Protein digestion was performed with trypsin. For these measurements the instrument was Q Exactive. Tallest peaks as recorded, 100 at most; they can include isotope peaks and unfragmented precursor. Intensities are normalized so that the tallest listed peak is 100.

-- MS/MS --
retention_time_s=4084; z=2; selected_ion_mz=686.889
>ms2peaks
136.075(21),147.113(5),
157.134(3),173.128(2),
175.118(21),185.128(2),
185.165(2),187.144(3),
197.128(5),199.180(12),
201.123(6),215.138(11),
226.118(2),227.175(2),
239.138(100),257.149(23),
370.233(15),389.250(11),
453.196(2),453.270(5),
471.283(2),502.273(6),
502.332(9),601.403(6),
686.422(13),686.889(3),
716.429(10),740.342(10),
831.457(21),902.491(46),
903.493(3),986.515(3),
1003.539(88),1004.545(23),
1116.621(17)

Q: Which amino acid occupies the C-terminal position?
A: K (lysine).

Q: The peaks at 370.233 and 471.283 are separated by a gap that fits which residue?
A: The gap comes to 101.050. The residue that fits is threonine (T), residue mass 101.048.

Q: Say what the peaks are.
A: 147.113 = y(1) +K | 389.250 = y(3) +NK | 502.332 = y(4) +L | 601.403 = y(5) +V | 716.429 = y(6) +D | 831.457 = y(7) +D | 902.491 = y(8) +A | 1003.539 = y(9) +T | 502.273 = y(9)²⁺ | 1116.621 = y(10) +L | 257.149 = b(2) +(+42.01)-TL | 370.233 = b(3) +L | 471.283 = b(4) +T | 986.515 = y(9)-NH3 | 239.138 = b(2)-H2O | 453.270 = b(4)-H2O | 686.889 = precursor²⁺ | 187.144 = internal LT-CO | 197.128 = internal LT-H2O | 199.180 = internal LL-CO | 215.138 = internal LT | 227.175 = internal LL | 903.493 = y(8) M+1 | 1004.545 = y(9) M+1

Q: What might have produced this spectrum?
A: (+42.01)-TLLTADDVLNKK [99%]

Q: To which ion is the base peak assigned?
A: m/z 239.138 is labelled b(2)-H2O, which refers to the first 2 residues (TL), charge 1+ after loss of water.

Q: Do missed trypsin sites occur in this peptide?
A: missed=1; after K11.